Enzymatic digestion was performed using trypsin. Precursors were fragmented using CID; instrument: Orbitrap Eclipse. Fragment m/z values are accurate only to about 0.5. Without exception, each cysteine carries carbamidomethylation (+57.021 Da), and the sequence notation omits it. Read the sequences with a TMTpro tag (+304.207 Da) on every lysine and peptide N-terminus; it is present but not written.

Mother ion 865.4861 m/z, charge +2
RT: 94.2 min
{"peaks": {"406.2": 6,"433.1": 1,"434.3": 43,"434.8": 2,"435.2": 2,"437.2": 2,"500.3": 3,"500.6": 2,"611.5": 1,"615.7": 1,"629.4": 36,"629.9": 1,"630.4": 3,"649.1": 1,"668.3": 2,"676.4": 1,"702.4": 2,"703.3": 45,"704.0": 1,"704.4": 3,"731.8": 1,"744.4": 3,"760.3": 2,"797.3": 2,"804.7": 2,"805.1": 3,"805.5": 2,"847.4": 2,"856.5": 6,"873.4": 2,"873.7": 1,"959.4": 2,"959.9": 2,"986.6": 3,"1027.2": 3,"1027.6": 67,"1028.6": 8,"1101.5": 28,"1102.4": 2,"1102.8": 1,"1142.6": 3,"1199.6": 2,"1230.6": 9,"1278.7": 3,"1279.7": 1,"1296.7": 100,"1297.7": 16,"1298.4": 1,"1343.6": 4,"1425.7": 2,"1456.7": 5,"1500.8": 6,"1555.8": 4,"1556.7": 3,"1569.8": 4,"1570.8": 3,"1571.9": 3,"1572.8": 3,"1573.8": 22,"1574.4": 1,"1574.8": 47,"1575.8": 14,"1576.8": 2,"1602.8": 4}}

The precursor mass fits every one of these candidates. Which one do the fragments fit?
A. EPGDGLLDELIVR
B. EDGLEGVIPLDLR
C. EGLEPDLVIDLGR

A. b and y ions matched in the spectrum: 18 for A, 4 for B and 4 for C.

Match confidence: 0.99
Marked peaks: 406.2 is a1; 434.3 is b1; 500.3 is y4; 629.4 is y5; 703.3 is b4; 744.4 is y6; 873.4 is b6; 986.6 is b7; 1027.6 is y9; 1028.6 is y9 13C; 1101.5 is b8; 1102.4 is b8 13C; 1142.6 is y10; 1230.6 is b9; 1278.7 is y12-H2O; 1296.7 is y12; 1297.7 is y12 13C; 1343.6 is b10; 1456.7 is b11; 1555.8 is b12; 1556.7 is b12 13C